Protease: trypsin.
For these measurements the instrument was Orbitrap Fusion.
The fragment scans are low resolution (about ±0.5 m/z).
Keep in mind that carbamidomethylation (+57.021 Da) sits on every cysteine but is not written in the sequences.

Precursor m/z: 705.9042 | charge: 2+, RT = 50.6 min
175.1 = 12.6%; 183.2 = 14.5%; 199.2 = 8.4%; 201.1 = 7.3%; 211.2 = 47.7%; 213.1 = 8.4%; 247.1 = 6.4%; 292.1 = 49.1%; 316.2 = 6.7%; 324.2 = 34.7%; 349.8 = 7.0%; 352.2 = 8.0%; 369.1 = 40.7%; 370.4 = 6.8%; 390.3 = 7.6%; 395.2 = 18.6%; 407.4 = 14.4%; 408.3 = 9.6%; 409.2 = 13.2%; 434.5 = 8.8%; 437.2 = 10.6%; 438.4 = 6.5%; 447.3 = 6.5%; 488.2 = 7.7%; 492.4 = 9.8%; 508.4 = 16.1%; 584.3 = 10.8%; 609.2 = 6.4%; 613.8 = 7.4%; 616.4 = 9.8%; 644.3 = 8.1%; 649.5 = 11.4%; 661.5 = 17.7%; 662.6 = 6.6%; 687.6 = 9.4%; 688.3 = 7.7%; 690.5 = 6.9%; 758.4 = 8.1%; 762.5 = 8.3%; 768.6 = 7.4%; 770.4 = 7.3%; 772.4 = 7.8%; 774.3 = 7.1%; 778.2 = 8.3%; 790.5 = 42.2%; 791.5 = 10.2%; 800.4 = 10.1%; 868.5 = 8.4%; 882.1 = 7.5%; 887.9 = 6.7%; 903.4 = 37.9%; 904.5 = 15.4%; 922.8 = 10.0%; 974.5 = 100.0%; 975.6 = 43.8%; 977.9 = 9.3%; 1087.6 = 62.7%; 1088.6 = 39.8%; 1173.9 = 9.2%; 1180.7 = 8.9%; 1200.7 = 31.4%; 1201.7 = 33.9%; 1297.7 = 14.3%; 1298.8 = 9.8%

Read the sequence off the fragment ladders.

Precursor (2+) at m/z 705.9042: neutral mass 1409.794 Da.

The y ladder begins at 19.018 (water plus a proton) and is read from the C-terminus:
y1 175.1: +156.1 = R
y3 369.1: +194.0 = a gap consistent with G + H, or P + P
y5 661.5: +292.4 = a gap consistent with E + Y
y6 790.5: +129.0 = E
y7 903.4: +112.9 = L/I
y8 974.5: +71.1 = A
y9 1087.6: +113.1 = L/I
y10 1200.7: +113.1 = L/I
y11 1297.7: +97.0 = P
From the last y ion up to MH+: 113.1 = L/I

Series: b; read from: N-terminus; start: a proton (1.007):
b2 211.2: +210.2 = a gap consistent with L/I + P
b3 324.2: +113.0 = L/I
b4 437.2: +113.0 = L/I
b5 508.4: +71.2 = A

Sequence with mass gaps: LPLLALE<292.4><194.0>R. Any L could be I.

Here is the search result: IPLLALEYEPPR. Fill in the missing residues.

- YE: calculated 292.106, observed 292.4
- PP: calculated 194.106, observed 194.0
Its calculated mass is 1409.792 Da, and the precursor gives 1409.794.

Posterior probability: 99%
Fragment annotation: 175.1: y1 | 369.1: y3 | 661.5: y5 | 790.5: y6 | 903.4: y7 | 974.5: y8 | 1087.6: y9 | 1200.7: y10 | 1297.7: y11 | 649.5: y11^2 | 211.2: b2 | 324.2: b3 | 437.2: b4 | 508.4: b5 | 352.2: y3-NH3 | 644.3: y5-NH3 | 772.4: y6-H2O | 183.2: a2 | 409.2: a4 | 662.6: y5 iso1 | 791.5: y6 iso1 | 904.5: y7 iso1 | 975.6: y8 iso1 | 1088.6: y9 iso1 | 1298.8: y11 iso1